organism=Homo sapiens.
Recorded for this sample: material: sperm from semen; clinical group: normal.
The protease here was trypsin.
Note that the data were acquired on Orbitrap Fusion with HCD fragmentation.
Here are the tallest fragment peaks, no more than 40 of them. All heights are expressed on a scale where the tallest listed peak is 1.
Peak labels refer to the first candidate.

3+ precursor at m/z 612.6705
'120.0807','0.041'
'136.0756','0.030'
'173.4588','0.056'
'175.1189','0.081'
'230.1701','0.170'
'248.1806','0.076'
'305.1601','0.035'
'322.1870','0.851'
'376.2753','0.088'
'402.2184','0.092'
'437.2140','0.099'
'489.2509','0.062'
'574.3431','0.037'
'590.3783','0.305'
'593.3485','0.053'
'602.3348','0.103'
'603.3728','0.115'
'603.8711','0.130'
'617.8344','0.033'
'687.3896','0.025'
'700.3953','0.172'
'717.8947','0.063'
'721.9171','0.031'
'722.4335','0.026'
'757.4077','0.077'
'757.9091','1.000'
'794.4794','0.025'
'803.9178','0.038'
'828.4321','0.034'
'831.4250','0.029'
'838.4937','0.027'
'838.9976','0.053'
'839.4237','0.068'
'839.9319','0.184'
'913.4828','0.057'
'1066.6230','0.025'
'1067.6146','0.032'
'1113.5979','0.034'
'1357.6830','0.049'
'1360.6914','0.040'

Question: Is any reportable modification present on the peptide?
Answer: Affirmative: a TMT 6/10/11-plex tag on the N-terminus and a TMT 6/10/11-plex tag on K7.

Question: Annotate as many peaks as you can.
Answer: y(1) +R = 175.1189, y(2) +F = 322.1870, y(3) +D = 437.2140, y(8)++ = 617.8344, y(10)++ +SL = 717.8947, b(2) +(+229.16)-GD = 402.2184, b(3) +S = 489.2509, b(4) +L = 602.3348, b(6) +PE = 828.4321, b(7)++ +K(+229.16) = 593.3485, b(9)++ +VD = 700.3953, b(10)++ +D = 757.9091, y(2)-NH3 = 305.1601, a(4) = 574.3431, internal-K(+229.16)VDD = 687.3896, internal-PEK(+229.16)VDD = 913.4828, imm. F = 120.0807, intact tag = 230.1701

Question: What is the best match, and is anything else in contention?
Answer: (+229.16)-GDSLPEK(+229.16)VDDFR 0.99